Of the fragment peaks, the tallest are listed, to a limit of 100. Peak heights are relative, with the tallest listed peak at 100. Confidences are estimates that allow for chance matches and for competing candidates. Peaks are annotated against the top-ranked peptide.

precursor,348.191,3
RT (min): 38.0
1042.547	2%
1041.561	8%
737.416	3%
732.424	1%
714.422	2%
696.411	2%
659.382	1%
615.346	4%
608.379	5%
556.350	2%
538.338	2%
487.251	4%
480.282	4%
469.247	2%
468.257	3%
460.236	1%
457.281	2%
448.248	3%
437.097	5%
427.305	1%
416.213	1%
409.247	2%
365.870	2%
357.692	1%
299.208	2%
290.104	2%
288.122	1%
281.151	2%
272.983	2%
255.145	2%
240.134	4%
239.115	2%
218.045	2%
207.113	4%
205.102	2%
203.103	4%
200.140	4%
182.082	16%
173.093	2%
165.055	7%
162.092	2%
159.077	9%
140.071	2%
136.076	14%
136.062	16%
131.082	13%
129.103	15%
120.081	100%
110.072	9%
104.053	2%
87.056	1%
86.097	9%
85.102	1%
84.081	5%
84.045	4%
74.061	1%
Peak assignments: imm. F = 120.08, y(1) = 182.08, imm. Y = 136.08, int SA-CO = 131.08, int SA = 159.08, imm. K-NH3 = 84.08, y(5) = 608.38, a(2) = 207.11, y(4) = 480.28, imm. E-H2O = 84.05, int KA = 200.14, y(6) = 737.42, y(8)^2 = 448.25, int AKV = 299.21, y(2) = 281.15, y(3) = 409.25, int EKAK = 457.28, int SAE = 288.12, int KAKV = 427.31, int SAEK = 416.21
Assignment: FSAEKAKVY, probability 99%
Elemental formula: C49H75N11O14
Theoretical neutral mass: 1041.5495 Da
Cleavages seen: 7 of 8
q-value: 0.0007
Neutral mass: 1041.551 Da
Residues whose order the peaks leave open: S2-A3

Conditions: Organism of origin: Homo sapiens. Recorded for this sample: extract: MHC class I immunoprecipitated peptides. No protease digestion was performed before the peptides were measured. The data come from orbitrap.